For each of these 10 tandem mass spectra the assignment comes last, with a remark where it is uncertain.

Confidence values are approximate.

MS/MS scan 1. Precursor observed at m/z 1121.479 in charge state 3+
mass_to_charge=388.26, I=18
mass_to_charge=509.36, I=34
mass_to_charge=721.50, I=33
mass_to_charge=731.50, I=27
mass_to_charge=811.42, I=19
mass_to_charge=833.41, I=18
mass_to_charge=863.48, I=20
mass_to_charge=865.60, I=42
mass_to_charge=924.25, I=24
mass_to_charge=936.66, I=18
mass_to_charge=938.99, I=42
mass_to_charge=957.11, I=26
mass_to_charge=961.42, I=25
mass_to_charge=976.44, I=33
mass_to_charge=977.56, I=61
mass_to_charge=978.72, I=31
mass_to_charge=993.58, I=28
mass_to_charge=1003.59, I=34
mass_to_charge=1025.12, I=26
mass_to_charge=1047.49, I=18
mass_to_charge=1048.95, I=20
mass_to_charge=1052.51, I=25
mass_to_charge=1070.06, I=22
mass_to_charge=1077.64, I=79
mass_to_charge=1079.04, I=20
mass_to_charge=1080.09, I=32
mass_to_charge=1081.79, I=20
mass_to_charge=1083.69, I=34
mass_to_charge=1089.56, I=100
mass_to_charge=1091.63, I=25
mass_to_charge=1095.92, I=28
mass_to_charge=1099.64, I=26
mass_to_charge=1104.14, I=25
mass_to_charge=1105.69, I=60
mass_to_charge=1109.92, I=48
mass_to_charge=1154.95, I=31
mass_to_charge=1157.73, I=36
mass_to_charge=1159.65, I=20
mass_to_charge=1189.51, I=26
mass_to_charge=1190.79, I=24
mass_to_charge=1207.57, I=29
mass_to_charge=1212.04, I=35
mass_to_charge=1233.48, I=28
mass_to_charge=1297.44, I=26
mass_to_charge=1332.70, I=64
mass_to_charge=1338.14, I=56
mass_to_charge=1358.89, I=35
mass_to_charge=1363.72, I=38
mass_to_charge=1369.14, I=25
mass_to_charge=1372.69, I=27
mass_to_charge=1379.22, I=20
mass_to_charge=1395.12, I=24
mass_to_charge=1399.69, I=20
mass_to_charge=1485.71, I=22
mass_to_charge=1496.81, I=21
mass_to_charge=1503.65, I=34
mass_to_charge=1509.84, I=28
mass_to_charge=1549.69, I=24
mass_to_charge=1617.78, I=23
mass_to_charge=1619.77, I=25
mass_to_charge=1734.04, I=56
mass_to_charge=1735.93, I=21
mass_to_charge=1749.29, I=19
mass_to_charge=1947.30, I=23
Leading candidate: unassigned

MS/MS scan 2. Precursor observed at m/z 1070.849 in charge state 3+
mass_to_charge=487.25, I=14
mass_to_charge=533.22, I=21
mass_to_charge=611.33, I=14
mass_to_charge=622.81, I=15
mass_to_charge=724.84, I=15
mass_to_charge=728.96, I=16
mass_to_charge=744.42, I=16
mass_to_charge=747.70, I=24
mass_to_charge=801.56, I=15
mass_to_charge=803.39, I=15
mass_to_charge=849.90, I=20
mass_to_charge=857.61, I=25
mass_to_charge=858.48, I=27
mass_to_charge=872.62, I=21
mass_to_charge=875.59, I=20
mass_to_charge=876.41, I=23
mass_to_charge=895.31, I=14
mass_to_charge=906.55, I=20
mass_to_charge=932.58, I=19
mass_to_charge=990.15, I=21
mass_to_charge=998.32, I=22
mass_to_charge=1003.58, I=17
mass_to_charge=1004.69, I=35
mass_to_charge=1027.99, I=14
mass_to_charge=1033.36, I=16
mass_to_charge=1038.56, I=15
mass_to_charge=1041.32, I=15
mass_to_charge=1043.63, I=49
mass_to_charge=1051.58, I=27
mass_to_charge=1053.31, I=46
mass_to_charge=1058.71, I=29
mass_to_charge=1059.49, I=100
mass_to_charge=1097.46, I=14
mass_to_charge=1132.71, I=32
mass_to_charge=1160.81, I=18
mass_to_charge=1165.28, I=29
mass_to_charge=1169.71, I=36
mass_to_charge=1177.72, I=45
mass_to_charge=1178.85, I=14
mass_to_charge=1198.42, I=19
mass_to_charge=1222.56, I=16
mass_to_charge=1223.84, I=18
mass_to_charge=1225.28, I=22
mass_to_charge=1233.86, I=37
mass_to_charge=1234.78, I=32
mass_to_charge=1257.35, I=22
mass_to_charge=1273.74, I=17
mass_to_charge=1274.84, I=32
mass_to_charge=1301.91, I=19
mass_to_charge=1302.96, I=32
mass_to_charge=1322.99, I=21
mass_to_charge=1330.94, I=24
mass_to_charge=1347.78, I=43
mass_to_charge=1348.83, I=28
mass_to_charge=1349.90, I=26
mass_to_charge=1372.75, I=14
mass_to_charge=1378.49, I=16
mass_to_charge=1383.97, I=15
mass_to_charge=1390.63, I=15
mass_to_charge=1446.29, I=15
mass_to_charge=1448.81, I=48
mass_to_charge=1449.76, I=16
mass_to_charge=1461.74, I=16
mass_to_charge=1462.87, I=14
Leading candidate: no confident match

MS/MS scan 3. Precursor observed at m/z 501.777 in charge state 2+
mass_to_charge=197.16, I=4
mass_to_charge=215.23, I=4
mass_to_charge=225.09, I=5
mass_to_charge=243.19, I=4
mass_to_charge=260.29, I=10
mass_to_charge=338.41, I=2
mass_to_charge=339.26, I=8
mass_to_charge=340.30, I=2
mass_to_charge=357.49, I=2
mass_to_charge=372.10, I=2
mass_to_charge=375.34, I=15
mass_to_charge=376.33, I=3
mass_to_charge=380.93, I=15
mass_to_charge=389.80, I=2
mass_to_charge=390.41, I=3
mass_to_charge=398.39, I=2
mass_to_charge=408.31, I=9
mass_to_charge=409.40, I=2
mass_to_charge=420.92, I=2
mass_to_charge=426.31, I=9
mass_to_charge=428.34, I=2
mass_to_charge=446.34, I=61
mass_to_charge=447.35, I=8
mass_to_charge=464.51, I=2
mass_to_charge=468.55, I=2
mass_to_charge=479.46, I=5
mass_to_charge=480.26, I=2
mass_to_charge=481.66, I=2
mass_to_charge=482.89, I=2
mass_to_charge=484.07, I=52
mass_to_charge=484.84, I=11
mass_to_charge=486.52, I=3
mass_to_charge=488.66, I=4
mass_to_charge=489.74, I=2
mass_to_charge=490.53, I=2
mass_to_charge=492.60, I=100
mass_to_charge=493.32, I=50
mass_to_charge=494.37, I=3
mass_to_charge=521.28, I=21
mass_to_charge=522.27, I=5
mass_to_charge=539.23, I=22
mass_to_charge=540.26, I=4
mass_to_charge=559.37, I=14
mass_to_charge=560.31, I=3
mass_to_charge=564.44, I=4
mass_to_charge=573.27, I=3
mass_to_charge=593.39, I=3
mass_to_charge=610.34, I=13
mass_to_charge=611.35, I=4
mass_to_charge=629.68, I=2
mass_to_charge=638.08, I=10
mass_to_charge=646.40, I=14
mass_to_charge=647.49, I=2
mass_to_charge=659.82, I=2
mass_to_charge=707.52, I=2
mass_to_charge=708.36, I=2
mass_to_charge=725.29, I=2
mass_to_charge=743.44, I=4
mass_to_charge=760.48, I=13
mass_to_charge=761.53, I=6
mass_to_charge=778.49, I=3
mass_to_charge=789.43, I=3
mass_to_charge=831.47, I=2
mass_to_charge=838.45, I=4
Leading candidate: EINSIADLK [95%]
Peak assignments: 260.29 [y2], 375.34 [y3], 446.34 [y4], 559.37 [y5], 646.40 [y6], 760.48 [y7], 380.93 [y7²⁺], 428.34 [y4-H2O], 225.09 [b2-H2O], 339.26 [b3-H2O], 426.31 [b4-H2O], 610.34 [b6-H2O], 838.45 [b8-H2O], 215.23 [a2], 492.60 [precursor-H2O²⁺], 376.33 [y3 isotope], 447.35 [y4 isotope], 560.31 [y5 isotope], 647.49 [y6 isotope], 761.53 [y7 isotope]

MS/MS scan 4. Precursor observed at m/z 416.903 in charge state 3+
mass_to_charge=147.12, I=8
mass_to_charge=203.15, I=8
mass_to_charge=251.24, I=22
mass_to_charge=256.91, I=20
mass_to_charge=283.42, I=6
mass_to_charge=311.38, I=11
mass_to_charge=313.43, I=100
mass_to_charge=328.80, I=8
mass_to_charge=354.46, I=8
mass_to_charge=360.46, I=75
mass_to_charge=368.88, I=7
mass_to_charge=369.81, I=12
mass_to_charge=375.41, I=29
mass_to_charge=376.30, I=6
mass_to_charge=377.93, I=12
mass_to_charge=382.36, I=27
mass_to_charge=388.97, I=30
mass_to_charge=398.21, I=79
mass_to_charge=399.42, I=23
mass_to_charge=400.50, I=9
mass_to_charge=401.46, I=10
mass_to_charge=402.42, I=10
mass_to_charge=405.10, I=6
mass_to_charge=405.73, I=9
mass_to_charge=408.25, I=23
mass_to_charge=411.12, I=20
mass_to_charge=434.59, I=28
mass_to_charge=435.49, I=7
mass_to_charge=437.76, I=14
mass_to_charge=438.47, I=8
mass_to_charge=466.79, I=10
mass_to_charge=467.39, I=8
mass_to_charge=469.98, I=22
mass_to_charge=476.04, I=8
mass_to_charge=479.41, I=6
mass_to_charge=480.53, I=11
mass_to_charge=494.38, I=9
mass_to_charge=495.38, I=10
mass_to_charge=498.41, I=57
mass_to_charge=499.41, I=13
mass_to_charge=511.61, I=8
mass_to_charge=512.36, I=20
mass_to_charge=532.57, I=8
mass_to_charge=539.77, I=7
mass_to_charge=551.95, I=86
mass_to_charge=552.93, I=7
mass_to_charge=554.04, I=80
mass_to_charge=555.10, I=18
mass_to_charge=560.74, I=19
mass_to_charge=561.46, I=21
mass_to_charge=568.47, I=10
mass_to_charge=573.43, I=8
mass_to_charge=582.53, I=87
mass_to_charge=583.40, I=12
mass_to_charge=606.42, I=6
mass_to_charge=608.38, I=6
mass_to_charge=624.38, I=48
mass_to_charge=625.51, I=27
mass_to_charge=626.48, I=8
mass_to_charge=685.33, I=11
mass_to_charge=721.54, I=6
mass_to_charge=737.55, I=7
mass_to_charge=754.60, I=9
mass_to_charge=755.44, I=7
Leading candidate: unidentified

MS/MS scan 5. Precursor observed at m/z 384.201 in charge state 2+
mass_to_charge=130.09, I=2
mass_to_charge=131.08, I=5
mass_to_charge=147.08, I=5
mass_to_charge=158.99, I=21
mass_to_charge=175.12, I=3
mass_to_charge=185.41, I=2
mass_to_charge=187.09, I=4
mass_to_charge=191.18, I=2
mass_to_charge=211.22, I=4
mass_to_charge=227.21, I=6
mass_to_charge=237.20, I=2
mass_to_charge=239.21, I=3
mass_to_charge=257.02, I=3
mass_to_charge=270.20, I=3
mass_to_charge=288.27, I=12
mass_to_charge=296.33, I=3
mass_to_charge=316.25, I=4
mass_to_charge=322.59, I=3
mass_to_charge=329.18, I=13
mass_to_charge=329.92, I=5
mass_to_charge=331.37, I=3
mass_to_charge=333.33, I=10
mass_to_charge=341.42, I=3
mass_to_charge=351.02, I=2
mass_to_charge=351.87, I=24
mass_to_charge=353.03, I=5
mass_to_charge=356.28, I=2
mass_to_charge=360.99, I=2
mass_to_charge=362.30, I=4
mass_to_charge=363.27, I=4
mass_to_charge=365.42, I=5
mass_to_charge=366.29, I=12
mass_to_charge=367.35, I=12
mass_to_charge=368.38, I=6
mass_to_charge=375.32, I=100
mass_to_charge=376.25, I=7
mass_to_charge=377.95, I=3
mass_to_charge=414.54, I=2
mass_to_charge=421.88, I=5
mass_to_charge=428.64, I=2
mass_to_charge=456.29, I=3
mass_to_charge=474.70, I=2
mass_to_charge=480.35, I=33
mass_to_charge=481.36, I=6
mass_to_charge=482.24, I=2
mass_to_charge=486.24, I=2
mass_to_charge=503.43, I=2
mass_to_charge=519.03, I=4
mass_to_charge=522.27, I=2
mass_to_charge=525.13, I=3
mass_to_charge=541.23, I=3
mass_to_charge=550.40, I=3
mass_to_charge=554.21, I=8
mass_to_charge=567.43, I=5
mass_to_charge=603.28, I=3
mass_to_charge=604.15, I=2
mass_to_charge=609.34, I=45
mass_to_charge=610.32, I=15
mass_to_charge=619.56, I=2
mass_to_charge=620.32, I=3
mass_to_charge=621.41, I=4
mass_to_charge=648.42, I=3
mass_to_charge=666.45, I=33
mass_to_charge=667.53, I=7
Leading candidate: TGEFSVK [90%]
Peak assignments: 147.08 [y1], 333.33 [y3], 480.35 [y4], 609.34 [y5], 666.45 [y6], 158.99 [b2], 288.27 [b3], 522.27 [b5], 621.41 [b6], 316.25 [y3-NH3], 648.42 [y6-H2O], 270.20 [b3-H2O], 603.28 [b6-H2O], 131.08 [a2], 375.32 [precursor-H2O²⁺], 481.36 [y4 isotope], 610.32 [y5 isotope], 667.53 [y6 isotope]

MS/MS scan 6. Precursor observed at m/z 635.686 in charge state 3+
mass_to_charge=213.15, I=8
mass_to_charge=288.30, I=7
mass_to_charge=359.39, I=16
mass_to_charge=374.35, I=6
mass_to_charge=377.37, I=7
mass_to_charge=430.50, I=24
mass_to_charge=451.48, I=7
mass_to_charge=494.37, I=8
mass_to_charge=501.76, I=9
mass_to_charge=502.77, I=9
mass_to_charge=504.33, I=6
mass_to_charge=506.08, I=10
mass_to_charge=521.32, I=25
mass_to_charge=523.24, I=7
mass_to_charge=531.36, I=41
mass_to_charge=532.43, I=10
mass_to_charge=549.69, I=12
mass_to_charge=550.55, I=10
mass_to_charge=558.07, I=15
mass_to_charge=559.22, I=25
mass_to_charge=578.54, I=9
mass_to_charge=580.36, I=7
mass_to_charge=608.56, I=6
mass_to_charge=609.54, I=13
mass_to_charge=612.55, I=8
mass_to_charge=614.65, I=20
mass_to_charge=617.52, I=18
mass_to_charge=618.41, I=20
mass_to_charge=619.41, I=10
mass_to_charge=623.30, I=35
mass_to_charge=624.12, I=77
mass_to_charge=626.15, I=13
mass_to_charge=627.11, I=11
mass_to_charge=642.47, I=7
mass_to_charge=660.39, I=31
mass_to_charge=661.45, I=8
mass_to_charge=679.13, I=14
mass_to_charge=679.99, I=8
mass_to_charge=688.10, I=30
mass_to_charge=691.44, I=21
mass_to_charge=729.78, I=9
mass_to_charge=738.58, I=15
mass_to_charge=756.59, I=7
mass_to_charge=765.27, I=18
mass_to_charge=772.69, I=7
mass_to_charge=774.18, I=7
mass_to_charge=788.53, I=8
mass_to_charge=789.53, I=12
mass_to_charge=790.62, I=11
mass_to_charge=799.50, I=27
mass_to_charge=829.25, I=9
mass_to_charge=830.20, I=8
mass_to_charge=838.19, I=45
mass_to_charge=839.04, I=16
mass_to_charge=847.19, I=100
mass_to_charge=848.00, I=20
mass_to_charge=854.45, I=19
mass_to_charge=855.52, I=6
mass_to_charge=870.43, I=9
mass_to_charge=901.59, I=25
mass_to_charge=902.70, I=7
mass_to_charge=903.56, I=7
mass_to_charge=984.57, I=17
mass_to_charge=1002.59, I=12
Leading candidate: LVIDHPILTNEETAALR [85%]; alternatively LVVEHPILTNEETAALR [10%]
More than one sequence is compatible with the scan.
Peak assignments, assuming the first: 288.30 [y2], 359.39 [y3], 531.36 [y5], 660.39 [y6], 789.53 [y7], 847.19 [y15²⁺], 213.15 [b2], 788.53 [b7], 901.59 [b8], 451.48 [b8²⁺], 1002.59 [b9], 501.76 [b9²⁺], 623.30 [b11²⁺], 688.10 [b12²⁺], 738.58 [b13²⁺], 774.18 [b14²⁺], 642.47 [y6-H2O], 838.19 [y15-H2O²⁺], 984.57 [b9-H2O], 679.13 [b12-H2O²⁺], 532.43 [y5 isotope], 661.45 [y6 isotope], 902.70 [b8 isotope]

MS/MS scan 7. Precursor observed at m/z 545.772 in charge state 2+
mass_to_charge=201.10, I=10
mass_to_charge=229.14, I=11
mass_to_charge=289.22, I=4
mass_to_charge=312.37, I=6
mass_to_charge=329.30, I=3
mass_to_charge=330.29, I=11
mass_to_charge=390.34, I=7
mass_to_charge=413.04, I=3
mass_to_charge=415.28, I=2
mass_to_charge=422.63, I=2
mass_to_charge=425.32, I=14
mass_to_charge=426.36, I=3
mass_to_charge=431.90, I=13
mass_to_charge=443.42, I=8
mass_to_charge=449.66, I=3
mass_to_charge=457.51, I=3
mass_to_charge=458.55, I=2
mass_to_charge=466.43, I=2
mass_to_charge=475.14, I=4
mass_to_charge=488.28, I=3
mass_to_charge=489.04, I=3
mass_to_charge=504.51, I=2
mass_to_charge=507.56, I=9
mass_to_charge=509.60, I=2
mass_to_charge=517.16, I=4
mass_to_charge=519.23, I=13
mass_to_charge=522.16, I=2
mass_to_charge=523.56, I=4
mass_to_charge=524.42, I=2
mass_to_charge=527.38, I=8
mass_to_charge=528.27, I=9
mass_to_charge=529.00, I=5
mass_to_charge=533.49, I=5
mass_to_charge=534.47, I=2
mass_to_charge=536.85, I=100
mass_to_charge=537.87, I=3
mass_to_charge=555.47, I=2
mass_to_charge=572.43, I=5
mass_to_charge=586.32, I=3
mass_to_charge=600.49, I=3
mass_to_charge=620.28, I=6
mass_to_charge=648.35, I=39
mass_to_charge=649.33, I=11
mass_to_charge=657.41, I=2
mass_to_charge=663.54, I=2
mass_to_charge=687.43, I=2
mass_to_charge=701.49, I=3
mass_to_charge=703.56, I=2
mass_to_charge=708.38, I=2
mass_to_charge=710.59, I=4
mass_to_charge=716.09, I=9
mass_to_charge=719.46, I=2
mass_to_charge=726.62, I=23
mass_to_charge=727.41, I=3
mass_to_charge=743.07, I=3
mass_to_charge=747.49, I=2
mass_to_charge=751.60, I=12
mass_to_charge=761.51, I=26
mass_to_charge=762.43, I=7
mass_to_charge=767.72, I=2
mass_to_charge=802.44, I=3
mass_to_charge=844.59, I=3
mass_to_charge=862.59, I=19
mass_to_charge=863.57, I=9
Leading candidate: unassigned

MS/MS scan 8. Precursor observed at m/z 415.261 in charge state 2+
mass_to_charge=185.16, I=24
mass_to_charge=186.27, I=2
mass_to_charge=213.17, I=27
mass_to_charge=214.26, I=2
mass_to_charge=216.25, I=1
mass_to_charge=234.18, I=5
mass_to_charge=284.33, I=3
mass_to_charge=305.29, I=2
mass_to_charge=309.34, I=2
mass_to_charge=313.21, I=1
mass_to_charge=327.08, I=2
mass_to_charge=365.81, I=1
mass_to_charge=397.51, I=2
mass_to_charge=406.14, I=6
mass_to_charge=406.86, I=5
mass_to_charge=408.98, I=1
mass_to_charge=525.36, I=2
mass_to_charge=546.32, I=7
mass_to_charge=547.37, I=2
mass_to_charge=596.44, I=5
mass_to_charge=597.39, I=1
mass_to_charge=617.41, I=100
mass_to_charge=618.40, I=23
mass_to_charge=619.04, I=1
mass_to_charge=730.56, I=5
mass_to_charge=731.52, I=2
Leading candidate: VLAQLASK [85%]
Peak assignments: 234.18 [y2], 305.29 [y3], 546.32 [y5], 617.41 [y6], 730.56 [y7], 213.17 [b2], 284.33 [b3], 525.36 [b5], 596.44 [b6], 185.16 [a2], 547.37 [y5 isotope], 597.39 [b6 isotope], 618.40 [y6 isotope], 731.52 [y7 isotope]

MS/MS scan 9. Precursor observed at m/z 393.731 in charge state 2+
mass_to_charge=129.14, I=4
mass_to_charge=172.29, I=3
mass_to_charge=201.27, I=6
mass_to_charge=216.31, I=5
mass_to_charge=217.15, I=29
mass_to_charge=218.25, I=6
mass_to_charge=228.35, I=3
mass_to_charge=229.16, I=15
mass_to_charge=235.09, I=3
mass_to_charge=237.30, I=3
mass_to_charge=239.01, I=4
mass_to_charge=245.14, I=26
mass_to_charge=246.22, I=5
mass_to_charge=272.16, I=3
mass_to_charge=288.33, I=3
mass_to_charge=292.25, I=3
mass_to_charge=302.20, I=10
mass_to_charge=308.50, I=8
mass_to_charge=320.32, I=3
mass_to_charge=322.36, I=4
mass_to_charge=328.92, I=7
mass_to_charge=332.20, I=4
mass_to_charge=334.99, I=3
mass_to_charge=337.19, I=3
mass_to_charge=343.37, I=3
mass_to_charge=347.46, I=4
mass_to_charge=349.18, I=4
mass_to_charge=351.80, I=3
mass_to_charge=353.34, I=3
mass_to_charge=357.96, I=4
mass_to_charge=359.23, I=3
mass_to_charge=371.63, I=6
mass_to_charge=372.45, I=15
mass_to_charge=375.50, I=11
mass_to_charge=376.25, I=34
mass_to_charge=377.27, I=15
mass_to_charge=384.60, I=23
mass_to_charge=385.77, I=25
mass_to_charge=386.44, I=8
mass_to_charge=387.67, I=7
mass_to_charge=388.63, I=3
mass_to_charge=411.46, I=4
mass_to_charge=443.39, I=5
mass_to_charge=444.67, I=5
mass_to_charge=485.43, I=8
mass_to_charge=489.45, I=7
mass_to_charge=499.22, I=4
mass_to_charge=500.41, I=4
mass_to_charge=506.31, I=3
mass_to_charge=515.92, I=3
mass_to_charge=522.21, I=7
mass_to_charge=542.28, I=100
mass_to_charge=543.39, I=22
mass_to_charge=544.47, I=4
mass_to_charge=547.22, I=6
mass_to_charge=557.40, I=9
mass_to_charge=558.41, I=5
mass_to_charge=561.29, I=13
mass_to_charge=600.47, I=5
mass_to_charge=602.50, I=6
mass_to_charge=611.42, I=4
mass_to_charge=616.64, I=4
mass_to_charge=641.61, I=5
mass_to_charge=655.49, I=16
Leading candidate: MLGIGPAK [70%]
Peak assignments: 372.45 [y4], 485.43 [y5], 542.28 [y6], 655.49 [y7], 245.14 [b2], 302.20 [b3], 217.15 [a2], 384.60 [precursor-H2O²⁺], 543.39 [y6 isotope]

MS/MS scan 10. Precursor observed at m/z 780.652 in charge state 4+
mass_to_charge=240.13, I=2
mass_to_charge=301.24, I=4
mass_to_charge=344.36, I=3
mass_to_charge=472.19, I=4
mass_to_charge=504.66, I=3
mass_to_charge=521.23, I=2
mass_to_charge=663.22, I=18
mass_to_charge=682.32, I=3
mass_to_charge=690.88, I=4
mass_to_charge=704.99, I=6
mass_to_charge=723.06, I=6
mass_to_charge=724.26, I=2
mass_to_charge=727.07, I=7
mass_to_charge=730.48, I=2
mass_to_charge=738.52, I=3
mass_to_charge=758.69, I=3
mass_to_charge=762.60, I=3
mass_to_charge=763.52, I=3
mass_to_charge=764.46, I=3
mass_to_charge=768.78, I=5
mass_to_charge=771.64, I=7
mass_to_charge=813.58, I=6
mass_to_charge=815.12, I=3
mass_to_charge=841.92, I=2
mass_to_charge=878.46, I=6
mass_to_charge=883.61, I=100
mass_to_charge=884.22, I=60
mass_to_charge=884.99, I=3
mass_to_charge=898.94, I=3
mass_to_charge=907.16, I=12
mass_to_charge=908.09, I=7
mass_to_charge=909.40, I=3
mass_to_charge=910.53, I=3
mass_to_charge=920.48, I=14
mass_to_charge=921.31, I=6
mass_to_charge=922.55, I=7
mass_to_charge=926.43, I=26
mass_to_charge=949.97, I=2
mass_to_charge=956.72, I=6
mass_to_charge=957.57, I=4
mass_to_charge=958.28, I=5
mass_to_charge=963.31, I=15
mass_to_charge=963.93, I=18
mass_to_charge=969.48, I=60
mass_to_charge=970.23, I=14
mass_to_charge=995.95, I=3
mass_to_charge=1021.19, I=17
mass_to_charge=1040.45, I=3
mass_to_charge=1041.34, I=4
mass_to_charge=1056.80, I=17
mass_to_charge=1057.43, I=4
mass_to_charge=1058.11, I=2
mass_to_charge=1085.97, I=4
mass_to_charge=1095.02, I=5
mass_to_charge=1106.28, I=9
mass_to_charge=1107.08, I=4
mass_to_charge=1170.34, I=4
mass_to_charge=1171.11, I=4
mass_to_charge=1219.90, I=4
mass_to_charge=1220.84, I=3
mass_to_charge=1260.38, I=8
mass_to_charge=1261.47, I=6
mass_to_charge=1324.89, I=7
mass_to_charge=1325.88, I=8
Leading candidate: TLEQPIVQVAEVNATENEAKDENHITVK [90%]
Peak assignments: 907.16 [y16²⁺], 956.72 [y17²⁺], 1021.19 [y18²⁺], 1056.80 [y19²⁺], 1106.28 [y20²⁺], 1170.34 [y21²⁺], 1219.90 [y22²⁺], 1324.89 [y24²⁺], 883.61 [y24³⁺], 926.43 [y25³⁺], 969.48 [y26³⁺], 344.36 [b3], 472.19 [b4], 682.32 [b6], 909.40 [b8], 963.31 [y26-H2O³⁺], 763.52 [b7-H2O], 920.48 [y25-H2O³⁺ or y25-NH3³⁺]

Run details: Species listed for the study: Bathymodiolus thermophilus and Bathymodiolus azoricus. Recorded for this sample: material: gill tissue. The proteins were cleaved with trypsin. The fragment scans are low resolution (about ±0.5 m/z).